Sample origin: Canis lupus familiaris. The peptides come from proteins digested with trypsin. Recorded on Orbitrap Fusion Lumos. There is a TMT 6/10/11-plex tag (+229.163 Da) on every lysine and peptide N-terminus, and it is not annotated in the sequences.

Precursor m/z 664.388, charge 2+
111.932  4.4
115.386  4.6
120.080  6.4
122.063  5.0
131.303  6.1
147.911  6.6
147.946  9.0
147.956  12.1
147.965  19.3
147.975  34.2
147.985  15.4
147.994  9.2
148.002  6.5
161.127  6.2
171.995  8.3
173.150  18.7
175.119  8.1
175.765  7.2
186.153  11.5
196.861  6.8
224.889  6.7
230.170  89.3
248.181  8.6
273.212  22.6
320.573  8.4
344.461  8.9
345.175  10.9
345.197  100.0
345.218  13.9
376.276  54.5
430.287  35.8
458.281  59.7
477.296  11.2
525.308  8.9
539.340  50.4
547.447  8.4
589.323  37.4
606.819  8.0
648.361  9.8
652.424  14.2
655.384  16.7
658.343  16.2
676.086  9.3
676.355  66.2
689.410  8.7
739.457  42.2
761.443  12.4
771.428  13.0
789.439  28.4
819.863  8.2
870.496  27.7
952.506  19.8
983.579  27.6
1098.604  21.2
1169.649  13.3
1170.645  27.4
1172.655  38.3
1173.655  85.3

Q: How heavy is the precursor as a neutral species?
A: Evaluating 2 × (m/z − 1.00728) gives 1326.761 Da.

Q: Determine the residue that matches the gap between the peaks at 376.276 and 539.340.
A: The difference is 163.064, which corresponds to tyrosine (Y), residue mass 163.063.

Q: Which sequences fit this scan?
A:
1. DIMSIYK, confident

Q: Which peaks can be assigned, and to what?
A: intact tag 230.170; b1 345.197; y1 376.276; a2 430.287; b2 458.281; y2 539.340; b3 589.323; a4 648.361; y3 652.424; precursor-H2O 2+ 655.384; b4-H2O 658.343; b4 676.355; y4 739.457; a5 761.443; b5-H2O 771.428; b5 789.439; y5 870.496; b6 952.506; y6 983.579

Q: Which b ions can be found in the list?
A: b1, b2, b3, b4, b5 and b6.